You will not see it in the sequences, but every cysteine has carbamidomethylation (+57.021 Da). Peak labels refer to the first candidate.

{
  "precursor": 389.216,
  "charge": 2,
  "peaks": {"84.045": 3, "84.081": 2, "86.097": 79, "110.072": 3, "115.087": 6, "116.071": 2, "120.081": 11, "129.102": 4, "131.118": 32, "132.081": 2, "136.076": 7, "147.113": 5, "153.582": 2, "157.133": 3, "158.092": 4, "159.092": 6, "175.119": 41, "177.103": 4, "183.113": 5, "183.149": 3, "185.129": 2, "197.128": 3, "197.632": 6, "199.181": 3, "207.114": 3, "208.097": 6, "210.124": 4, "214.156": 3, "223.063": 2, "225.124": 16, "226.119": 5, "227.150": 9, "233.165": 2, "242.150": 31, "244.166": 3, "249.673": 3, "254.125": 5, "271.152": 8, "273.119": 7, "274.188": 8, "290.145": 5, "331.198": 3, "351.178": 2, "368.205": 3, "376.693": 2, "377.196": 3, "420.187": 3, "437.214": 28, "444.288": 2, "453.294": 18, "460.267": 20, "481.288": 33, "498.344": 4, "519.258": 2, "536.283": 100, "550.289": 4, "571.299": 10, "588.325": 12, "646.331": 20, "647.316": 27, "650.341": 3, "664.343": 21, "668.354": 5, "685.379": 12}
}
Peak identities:
| m/z | ion |
|---|---|
| 175.12 | y1 +R |
| 290.15 | y2 +D |
| 437.21 | y3 +F |
| 536.28 | y4 +V |
| 664.34 | y6 +AG |
| 185.13 | b2 +LA |
| 242.15 | b3 +G |
| 158.09 | y1-NH3 |
| 273.12 | y2-NH3 |
| 420.19 | y3-NH3 |
| 519.26 | y4-NH3 |
| 646.33 | y6-H2O |
| 647.32 | y6-NH3 |
| 157.13 | a2 |
| 214.16 | a3 |
| 86.10 | imm. L/I |
| 120.08 | imm. F |
Suggested sequence: LAGVFDR (99%)
Monoisotopic mass: 776.4181 Da
Bond coverage: 6 of 6
Measured neutral mass: 776.417 Da
Cleavage: one end was not made by the enzyme
Stretches of unproven order: none

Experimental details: Organism(s): Verticillium dahliae JR2. Conditions of this sample: strain: JR2; material: mycelium; medium: simulated xylem medium; time: 2 days; extract: GFP pull-down eluate. Digested with trypsin. Source instrument: Q Exactive HF. Where isotope peaks gave a fragment's charge, it was converted to its singly charged m/z.